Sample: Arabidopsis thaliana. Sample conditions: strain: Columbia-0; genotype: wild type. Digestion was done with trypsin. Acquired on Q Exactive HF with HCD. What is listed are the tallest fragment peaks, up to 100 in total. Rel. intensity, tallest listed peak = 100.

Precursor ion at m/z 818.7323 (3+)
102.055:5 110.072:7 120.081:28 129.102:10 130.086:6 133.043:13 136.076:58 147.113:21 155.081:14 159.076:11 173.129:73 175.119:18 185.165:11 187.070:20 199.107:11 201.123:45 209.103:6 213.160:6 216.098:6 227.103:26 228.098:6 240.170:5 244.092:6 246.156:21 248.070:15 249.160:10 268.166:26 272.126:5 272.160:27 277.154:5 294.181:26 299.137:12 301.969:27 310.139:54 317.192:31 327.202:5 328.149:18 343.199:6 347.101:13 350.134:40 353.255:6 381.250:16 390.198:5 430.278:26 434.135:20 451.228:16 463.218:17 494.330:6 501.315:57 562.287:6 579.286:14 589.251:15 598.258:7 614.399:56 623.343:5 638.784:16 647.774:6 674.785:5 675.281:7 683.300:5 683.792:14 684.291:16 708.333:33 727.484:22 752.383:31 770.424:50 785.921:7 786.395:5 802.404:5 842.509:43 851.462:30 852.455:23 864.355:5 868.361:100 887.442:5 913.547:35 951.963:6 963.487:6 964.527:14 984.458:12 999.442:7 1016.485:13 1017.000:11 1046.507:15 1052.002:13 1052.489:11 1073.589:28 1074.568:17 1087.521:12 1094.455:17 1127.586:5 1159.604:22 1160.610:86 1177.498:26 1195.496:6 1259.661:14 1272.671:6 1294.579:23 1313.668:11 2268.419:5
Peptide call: HALEQEC(+57.02)PETVSC(+57.02)ADILALAAR
Conf.: very high
Precursor error: +2.9 ppm | Share of listed intensity explained: 45% | Bonds covered: 18 of 21 | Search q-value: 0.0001 | Observed mass: 2453.175 Da
Marked peaks:
y1	175.119
y2	246.156
y3	317.192
y4	430.278
y5	501.315
y6	614.399
y7	727.484
y8	842.509
y9	913.547
y10	1073.589
y11	1160.610
b2	209.103
b4	451.228
b5	579.286
b6	708.333
b7	868.361
b9	1094.455
b10	1195.496
b10++	598.258
b11	1294.579
b15++	864.355
b10-H2O	1177.498
b10-H2O++	589.251
b11-H2O++	638.784
internal-PET-H2O	310.139
internal-ALAA	327.202
internal-PET	328.149
internal-C(+57.02)AD	347.101
internal-SC(+57.02)AD	434.135
imm. E	102.055
imm. H	110.072
imm. C(cam)	133.043